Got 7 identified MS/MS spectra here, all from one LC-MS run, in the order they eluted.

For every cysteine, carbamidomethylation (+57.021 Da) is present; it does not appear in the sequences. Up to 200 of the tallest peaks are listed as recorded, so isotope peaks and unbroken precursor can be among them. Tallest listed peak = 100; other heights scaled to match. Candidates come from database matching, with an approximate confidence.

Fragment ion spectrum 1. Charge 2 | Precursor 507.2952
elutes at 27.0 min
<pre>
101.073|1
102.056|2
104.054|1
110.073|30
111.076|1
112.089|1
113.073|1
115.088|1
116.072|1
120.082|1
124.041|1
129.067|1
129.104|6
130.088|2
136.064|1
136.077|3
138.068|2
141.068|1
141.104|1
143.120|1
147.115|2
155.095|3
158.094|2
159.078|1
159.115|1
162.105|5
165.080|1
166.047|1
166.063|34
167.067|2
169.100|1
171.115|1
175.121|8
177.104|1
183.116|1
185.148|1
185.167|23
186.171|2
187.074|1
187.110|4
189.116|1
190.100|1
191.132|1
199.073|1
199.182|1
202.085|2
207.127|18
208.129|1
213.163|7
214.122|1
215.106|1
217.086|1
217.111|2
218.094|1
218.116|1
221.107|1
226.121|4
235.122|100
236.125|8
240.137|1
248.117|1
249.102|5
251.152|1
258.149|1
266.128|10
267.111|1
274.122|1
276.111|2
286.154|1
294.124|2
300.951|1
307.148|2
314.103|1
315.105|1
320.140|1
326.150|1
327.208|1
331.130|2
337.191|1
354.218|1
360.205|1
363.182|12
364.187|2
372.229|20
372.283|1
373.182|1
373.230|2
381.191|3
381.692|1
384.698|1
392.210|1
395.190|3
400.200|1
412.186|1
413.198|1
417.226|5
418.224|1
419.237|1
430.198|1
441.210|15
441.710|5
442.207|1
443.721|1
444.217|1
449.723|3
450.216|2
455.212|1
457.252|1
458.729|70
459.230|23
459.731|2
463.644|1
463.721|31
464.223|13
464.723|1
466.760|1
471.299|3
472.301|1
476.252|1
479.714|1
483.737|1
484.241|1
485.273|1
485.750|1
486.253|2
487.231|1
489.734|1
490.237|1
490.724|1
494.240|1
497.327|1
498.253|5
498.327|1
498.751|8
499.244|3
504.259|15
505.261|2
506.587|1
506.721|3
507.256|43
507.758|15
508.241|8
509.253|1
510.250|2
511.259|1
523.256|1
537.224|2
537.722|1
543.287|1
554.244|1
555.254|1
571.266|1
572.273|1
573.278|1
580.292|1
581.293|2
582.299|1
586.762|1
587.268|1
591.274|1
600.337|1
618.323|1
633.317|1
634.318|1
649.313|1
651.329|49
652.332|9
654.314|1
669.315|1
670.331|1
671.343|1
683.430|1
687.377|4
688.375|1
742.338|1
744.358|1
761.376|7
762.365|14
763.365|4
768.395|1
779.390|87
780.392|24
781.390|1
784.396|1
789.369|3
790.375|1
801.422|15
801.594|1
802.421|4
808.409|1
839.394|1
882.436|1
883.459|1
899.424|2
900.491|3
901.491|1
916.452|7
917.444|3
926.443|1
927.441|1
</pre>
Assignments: 185.167 is a2; 372.229 is y3; 801.422 is y7; 213.163 is b2; 129.104 is y1-H2O; 802.421 is y7+i; 687.377 is y6; 900.491 is y8; 471.299 is y4; 147.115 is y1; 373.230 is y3+i; 102.056 is E immonium; 186.171 is a2+i; 130.088 is y1-NH3; 784.396 is y7-NH3; 901.491 is y8+i; 101.073 is Q immonium; 354.218 is y3-H2O; 688.375 is y6+i; 258.149 is y2-NH3; 327.208 is b3; 392.210 is y7-H2O²⁺; 883.459 is y8-NH3; 543.287 is b5; 472.301 is y4+i
Proposed sequence: IVNSEVPQK 0.90
Elemental formula: C44H76N12O15
Neutral mass: 1012.576 Da

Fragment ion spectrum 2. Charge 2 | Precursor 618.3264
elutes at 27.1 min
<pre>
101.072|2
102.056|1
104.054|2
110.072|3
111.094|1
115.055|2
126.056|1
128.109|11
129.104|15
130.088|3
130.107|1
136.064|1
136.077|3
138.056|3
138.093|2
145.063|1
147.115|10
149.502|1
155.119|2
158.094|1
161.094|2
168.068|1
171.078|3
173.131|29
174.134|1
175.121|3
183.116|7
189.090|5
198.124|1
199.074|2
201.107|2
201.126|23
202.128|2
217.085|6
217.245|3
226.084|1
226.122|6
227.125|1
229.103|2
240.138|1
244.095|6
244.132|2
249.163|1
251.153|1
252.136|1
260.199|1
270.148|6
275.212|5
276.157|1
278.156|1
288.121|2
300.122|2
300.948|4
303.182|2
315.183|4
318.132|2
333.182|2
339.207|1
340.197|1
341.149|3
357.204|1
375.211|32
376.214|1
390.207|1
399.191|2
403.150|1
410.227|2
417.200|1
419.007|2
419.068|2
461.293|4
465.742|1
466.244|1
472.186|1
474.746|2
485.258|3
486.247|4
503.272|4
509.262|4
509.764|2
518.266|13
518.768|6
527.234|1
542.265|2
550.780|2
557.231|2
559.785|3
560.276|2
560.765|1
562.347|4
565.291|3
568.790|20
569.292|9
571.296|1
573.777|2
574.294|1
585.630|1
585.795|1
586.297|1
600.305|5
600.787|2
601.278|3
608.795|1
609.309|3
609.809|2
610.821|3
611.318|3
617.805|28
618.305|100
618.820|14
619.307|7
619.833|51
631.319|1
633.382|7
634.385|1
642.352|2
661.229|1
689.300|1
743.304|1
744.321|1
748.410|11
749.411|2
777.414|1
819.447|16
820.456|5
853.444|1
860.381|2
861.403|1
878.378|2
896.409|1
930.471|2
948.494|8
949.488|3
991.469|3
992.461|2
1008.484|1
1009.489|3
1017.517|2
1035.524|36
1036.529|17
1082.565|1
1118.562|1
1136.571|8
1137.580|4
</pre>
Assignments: 1035.524 is y9; 173.131 is a2; 201.126 is b2; 568.790 is y10²⁺; 1036.529 is y9+i; 819.447 is y7; 129.104 is y1-H2O; 518.266 is y9²⁺; 748.410 is y6; 147.115 is y1; 569.292 is y10²⁺+i; 948.494 is y8; 1136.571 is y10; 633.382 is y5; 183.116 is b2-H2O; 217.085 is int. SE; 270.148 is b3-H2O; 518.768 is y9²⁺+i; 189.090 is int. TS; 275.212 is y2; 820.456 is y7+i; 1137.580 is y10+i; 461.293 is y3; 509.262 is y9-H2O²⁺; 562.347 is y4; 130.088 is y1-NH3; 559.785 is y10-H2O²⁺; 171.078 is int. TS-H2O; 474.746 is y8²⁺; 509.764 is y9-H2O²⁺+i; 300.122 is int. TSE-H2O; 399.191 is b4-H2O; 1017.517 is y9-H2O; 560.276 is y10-NH3²⁺; 161.094 is int. TS-CO; 410.227 is y7²⁺; 202.128 is b2+i; 318.132 is int. TSE; 199.074 is int. SE-H2O; 749.411 is y6+i; 288.121 is int. SEA; 634.385 is y5+i; 403.150 is int. SEAD; 1118.562 is y10-H2O; 174.134 is a2+i; 465.742 is y8-H2O²⁺; 130.107 is y1-H2O+i; 466.244 is y8-H2O²⁺+i; 417.200 is b4; 102.056 is E immonium
Proposed sequence: VTSEADATWKK 0.99
Elemental formula: C54H86N14O19
Neutral mass: 1234.638 Da

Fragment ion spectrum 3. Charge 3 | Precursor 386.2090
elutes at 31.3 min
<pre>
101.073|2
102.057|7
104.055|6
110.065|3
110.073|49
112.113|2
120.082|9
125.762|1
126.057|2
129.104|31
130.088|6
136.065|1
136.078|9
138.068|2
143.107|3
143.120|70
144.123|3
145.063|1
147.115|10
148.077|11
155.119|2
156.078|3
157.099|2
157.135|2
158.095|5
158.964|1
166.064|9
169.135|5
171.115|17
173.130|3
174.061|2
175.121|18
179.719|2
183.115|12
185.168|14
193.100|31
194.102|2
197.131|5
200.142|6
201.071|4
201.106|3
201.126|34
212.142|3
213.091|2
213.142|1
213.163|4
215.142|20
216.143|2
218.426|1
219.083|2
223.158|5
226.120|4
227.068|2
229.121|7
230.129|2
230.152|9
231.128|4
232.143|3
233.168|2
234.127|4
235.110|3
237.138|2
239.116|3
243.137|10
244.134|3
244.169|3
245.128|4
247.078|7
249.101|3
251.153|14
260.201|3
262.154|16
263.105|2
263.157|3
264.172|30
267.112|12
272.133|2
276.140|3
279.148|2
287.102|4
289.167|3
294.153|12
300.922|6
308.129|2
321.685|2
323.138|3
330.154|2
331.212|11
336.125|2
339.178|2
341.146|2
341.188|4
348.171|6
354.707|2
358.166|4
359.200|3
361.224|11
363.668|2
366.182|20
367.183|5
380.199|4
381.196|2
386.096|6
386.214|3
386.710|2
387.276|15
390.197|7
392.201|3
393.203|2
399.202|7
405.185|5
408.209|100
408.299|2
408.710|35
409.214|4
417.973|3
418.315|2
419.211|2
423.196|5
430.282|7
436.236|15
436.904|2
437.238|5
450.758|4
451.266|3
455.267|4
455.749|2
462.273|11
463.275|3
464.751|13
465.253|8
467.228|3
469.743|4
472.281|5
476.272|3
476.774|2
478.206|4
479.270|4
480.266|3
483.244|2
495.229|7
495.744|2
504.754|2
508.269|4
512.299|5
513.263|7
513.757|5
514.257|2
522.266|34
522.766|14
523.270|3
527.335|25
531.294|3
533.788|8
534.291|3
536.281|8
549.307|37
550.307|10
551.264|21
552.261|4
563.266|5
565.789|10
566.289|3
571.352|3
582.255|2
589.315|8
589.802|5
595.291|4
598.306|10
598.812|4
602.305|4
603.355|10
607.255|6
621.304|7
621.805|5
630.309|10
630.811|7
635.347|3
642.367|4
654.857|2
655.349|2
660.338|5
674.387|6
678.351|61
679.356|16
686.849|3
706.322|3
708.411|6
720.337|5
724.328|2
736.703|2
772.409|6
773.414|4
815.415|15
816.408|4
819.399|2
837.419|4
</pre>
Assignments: 408.209 is y7²⁺; 678.351 is y6; 110.073 is H immonium; 549.307 is y5; 408.710 is y7²⁺+i; 522.266 is y9²⁺; 201.126 is a2; 366.182 is int. DIH; 175.121 is y1; 262.154 is y2; 679.356 is y6+i; 815.415 is y7; 522.766 is y9²⁺+i; 464.751 is y8²⁺; 462.273 is y4; 361.224 is y3; 550.307 is y5+i; 465.253 is y8²⁺+i; 399.202 is y7-H2O²⁺; 495.229 is int. DIHE; 102.057 is E immonium; 513.263 is y9-H2O²⁺; 229.121 is b2; 158.095 is y1-NH3; 660.338 is y6-H2O; 367.183 is int. DIH+i; 513.757 is y9-NH3²⁺; 409.214 is y7²⁺+2i; 245.128 is y2-NH3; 380.199 is int. IHE; 479.270 is b4; 531.294 is y5-H2O; 523.270 is y9²⁺+2i; 467.228 is int. IHES; 263.157 is y2+i; 463.275 is y4+i; 514.257 is y9-NH3²⁺+i; 455.749 is y8-H2O²⁺
Proposed sequence: LDIHESTVSR 0.99
Elemental formula: C48H81N15O18
Neutral mass: 1155.605 Da
Another precursor seems to contribute: MDPVVGR, charge 2, m/z 387.21; its peaks: 232.143 is y2; 247.078 is b2; 331.212 is y3; 430.282 is y4; 527.335 is y5; 642.367 is y6

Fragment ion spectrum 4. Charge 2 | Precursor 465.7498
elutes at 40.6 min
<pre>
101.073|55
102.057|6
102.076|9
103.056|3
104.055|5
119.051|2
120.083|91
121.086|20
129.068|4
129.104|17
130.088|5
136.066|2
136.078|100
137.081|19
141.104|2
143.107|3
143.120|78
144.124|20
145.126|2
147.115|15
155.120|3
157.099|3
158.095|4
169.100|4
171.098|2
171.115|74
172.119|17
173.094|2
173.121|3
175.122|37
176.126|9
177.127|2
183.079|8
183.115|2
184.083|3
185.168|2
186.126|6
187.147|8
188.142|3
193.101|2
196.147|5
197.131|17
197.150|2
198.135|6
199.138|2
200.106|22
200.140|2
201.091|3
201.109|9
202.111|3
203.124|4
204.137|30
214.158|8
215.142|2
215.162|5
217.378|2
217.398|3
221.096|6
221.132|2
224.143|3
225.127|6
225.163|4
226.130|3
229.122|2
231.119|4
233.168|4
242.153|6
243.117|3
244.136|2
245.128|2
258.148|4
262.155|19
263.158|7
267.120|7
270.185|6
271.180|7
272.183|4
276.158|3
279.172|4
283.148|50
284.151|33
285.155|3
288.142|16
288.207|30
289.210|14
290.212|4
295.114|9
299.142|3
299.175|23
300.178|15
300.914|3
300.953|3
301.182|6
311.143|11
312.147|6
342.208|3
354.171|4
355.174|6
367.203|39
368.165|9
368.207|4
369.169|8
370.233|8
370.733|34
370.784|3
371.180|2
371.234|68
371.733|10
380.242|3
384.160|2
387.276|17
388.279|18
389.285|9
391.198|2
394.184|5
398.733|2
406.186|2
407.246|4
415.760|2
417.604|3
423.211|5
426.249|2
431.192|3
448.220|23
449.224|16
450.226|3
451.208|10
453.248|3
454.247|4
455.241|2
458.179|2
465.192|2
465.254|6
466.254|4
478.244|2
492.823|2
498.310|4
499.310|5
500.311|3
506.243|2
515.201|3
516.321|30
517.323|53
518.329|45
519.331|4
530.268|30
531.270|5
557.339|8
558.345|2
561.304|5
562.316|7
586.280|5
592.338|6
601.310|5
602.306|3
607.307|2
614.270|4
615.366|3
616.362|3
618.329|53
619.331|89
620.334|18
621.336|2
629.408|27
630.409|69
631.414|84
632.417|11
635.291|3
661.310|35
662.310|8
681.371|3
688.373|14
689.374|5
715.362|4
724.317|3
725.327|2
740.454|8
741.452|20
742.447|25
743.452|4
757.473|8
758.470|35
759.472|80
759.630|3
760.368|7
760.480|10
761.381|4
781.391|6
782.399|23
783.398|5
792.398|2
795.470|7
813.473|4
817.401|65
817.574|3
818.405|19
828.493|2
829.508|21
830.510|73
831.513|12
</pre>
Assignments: 136.078 is Y immonium; 143.120 is a2; 171.115 is b2; 817.401 is y7; 367.203 is y3; 661.310 is y5; 530.268 is y4; 204.137 is y2; 144.124 is a2+i; 818.405 is y7+i; 137.081 is Y immonium+i; 129.104 is y1-H2O; 172.119 is b2+i; 288.142 is int. GVM; 147.115 is y1; 451.208 is int. GVMY; 662.310 is y5+i; 270.185 is b3; 186.126 is y2-H2O; 130.088 is y1-NH3; 531.270 is y4+i; 104.055 is M immonium; 394.184 is int. VMY; 368.207 is y3+i; 515.201 is int. MYYG; 173.121 is b2+2i; 458.179 is int. MYY; 384.160 is int. YYG; 145.126 is a2+2i
Proposed sequence: IGVMYYGK 0.99
Elemental formula: C44H67N9O11S
Neutral mass: 929.485 Da
Another precursor seems to contribute: VAQIEVIR, charge 2, m/z 464.29; its peaks: 175.122 is y1; 288.207 is y2; 299.175 is b3; 387.276 is y3; 516.321 is y4; 629.408 is y5

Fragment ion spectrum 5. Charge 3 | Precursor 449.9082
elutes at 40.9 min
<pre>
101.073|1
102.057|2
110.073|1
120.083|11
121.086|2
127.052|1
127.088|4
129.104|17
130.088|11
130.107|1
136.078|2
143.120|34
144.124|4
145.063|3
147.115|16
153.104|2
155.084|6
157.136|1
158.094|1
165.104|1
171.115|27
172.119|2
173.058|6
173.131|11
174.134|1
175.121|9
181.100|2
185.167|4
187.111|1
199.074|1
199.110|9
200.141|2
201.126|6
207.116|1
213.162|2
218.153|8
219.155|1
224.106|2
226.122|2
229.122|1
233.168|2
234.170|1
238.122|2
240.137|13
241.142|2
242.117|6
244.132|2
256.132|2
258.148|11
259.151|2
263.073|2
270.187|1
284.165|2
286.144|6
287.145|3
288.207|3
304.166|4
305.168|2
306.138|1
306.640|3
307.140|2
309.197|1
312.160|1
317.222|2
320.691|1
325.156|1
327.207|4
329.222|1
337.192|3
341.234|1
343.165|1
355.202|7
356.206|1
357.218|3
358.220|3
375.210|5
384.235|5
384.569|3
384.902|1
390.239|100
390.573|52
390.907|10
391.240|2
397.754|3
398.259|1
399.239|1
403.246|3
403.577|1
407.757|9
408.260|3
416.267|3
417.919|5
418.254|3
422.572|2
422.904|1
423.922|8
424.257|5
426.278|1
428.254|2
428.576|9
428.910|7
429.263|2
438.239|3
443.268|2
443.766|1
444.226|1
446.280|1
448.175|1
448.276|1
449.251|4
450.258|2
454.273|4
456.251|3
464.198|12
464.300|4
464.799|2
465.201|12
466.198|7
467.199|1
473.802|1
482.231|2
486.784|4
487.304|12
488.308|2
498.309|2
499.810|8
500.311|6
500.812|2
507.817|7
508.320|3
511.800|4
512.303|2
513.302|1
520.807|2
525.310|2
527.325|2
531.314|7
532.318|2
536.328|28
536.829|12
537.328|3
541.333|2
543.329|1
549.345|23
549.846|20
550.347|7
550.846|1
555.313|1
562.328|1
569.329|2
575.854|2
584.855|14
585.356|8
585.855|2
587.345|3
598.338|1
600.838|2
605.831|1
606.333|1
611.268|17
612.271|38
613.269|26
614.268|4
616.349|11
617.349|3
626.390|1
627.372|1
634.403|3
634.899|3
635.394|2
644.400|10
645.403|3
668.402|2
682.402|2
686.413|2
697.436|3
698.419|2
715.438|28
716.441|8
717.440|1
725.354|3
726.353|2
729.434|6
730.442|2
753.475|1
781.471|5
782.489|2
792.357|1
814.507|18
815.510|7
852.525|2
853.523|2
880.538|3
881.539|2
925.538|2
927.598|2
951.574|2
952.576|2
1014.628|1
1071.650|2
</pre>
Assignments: 487.304 is y4; 616.349 is y5; 175.121 is y1; 428.576 is precursor-CH4SO³⁺; 428.910 is precursor-CH4SO³⁺+i; 729.434 is y6; 486.784 is y8²⁺; 416.267 is y3; 288.207 is y2; 617.349 is y5+i; 488.308 is y4+i; 263.073 is b2; 730.442 is y6+i; 102.057 is E immonium; 600.838 is y10²⁺; 598.338 is y5-H2O; 101.073 is Q immonium; 312.160 is b3-CH4SO; 199.074 is b2-CH4SO; 543.329 is y9²⁺; 398.259 is y3-H2O; 158.094 is y1-NH3; 399.239 is y3-NH3
Proposed sequence: M[Oxidation]DIDKLEAQIR 0.90
Elemental formula: C56H98N16O20S
Neutral mass: 1346.703 Da

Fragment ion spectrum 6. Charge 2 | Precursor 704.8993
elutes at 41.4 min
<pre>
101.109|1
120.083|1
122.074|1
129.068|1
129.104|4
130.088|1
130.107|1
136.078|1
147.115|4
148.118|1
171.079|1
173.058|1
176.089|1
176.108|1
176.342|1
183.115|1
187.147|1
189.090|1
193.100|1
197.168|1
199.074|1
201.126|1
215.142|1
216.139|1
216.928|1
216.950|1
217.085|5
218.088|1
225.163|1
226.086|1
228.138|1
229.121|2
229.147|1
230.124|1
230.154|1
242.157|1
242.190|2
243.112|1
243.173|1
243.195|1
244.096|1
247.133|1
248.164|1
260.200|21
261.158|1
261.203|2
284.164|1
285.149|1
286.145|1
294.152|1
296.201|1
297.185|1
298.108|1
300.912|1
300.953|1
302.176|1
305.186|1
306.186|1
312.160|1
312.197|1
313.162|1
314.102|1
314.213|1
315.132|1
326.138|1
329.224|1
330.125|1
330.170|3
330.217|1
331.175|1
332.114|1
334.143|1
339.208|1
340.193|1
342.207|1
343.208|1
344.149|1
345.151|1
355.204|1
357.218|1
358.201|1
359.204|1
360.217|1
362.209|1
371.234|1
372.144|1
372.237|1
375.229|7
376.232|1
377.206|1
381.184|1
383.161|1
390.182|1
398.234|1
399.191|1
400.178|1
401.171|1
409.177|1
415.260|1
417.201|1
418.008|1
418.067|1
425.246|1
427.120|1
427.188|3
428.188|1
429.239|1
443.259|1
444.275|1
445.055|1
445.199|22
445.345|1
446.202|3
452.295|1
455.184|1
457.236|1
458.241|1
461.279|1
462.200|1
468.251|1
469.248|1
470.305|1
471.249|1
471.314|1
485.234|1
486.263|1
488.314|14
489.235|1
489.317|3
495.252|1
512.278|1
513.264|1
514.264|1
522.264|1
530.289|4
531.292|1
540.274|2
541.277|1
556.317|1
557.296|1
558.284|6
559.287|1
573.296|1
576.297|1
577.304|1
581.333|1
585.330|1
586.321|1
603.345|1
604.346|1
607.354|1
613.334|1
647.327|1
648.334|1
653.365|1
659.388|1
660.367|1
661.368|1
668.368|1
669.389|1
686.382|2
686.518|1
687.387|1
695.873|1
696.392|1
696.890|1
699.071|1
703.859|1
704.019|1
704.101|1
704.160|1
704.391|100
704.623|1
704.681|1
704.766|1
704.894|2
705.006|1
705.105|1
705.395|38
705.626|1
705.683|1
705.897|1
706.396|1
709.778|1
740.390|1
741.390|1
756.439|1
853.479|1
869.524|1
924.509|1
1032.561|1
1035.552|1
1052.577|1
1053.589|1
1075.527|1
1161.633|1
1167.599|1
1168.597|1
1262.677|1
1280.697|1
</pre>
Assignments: 129.104 is y1-H2O; 147.115 is y1; 540.274 is y4; 242.190 is b2; 704.894 is precursor²⁺; 357.218 is b3; 130.088 is y1-NH3; 248.164 is y2; 541.277 is y4+i; 740.390 is y6; 1167.599 is y10; 136.078 is Y immonium; 101.109 is a1; 853.479 is y7; 148.118 is y1+i; 230.154 is y2-H2O; 339.208 is b3-H2O; 924.509 is y8; 1280.697 is y11; 329.224 is a3; 522.264 is y4-H2O; 130.107 is y1-H2O+i; 1052.577 is y9; 1161.633 is b10; 225.163 is b2-NH3; 243.195 is b2+i; 1168.597 is y10+i; 340.193 is b3-NH3; 869.524 is b8; 377.206 is y3; 653.365 is y5; 756.439 is b7; 1262.677 is b11; 556.317 is b5; 468.251 is b4-NH3; 1053.589 is y9+i; 741.390 is y6+i; 1035.552 is y9-NH3
Proposed sequence: KLDQAISLYETK 0.90
Elemental formula: C63H105N15O21
Neutral mass: 1407.784 Da

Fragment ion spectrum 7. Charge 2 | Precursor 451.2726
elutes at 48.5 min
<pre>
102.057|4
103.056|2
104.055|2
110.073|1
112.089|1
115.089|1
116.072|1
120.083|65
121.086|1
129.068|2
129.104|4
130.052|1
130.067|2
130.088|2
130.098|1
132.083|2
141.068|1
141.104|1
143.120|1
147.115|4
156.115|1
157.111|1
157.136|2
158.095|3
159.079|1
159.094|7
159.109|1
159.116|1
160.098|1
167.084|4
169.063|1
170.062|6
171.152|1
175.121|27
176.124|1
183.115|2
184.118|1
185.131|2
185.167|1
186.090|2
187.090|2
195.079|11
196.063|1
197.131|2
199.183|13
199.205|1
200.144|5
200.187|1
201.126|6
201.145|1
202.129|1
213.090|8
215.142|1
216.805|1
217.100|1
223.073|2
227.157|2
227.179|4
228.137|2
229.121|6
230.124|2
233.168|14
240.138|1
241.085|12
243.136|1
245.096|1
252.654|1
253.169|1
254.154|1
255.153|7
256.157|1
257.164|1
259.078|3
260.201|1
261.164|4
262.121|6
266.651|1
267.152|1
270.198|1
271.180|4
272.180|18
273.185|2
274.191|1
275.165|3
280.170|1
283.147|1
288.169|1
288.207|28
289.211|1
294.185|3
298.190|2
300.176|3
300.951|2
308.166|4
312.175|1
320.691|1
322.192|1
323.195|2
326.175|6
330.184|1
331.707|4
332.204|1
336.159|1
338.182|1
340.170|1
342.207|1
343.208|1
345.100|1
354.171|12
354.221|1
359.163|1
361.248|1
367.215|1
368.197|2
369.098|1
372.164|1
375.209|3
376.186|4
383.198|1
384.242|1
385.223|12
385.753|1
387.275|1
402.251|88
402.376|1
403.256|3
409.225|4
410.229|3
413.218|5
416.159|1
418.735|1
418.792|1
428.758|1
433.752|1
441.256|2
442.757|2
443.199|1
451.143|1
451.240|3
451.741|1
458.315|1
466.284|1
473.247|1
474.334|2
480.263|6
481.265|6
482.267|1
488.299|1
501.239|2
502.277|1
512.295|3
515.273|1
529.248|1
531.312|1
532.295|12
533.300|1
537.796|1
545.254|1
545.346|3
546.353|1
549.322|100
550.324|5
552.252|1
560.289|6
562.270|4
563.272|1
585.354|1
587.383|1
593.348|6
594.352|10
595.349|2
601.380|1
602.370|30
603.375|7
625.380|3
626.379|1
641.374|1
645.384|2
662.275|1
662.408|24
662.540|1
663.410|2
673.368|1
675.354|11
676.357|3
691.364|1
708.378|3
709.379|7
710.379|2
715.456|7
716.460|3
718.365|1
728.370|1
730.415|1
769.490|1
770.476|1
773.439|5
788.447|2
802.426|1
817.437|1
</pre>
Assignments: 602.370 is y6; 175.121 is y1; 272.180 is a2; 159.094 is W immonium; 603.375 is y6+i; 715.456 is y7; 545.346 is y5; 716.460 is y7+i; 300.176 is b2; 158.095 is y1-NH3; 273.185 is a2+i; 442.757 is precursor-NH3²⁺; 458.315 is y4; 274.191 is y2; 257.164 is y2-NH3; 112.089 is R-NH3 immonium; 387.275 is y3; 515.273 is b5; 176.124 is y1+i; 157.111 is y1-H2O; 546.353 is y5+i; 160.098 is W immonium+i
Proposed sequence: WIGSALVR 0.85; WIGSAVLR 0.05
Elemental formula: C42H68N12O10
Neutral mass: 900.531 Da

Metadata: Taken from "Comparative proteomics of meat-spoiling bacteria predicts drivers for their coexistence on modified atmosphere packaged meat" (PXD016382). The sample: material: bacterial cells; medium: meat simulation medium; time: exponential growth phase. Peptides were produced with trypsin as the protease. Acquired on Q Exactive HF-X with HCD.